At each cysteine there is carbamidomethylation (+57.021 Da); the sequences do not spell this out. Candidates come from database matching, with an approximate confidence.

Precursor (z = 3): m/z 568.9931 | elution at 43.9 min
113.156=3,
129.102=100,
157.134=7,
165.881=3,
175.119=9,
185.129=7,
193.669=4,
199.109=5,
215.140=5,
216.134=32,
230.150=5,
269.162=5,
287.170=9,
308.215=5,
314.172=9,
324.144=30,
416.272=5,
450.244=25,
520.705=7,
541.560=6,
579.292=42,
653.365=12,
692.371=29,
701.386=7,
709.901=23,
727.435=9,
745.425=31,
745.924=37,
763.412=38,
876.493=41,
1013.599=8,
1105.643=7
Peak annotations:
- y1 +R, 175.119
- y4 +AGF, 450.244
- y5 +E, 579.292
- y6 +I, 692.371
- y7 +A, 763.412
- y8 +L, 876.493
- y10 +TK, 1105.643
- y12++ +EA, 653.365
- y13++ +L, 709.901
- y14++ +A, 745.425
- b2 +SK, 216.134
- b3 +A, 287.170
- b7, 701.386
- b10 +KLA, 1013.599
- b2-NH3, 199.109
- b3-H2O, 269.162
- internal-AL-CO, 157.134
- internal-AL, 185.129
- internal-TK, 230.150
- internal-ALE, 314.172
- y14++ M+1, 745.924
Top candidate: SKALEATKLAIEAGFR
Posterior probability: 99%
Mods: none | Chemical formula: C76H129N21O23 | Share of listed intensity explained: 69% | Protein: Aldo-keto reductase family 1 member C1 (AKR1C1, Q04828) | Taxon: Homo sapiens | Observed mass: 1703.957 Da

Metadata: This sample is of Homo sapiens origin. Cleaved with trypsin. For these spectra the fragmentation method was HCD.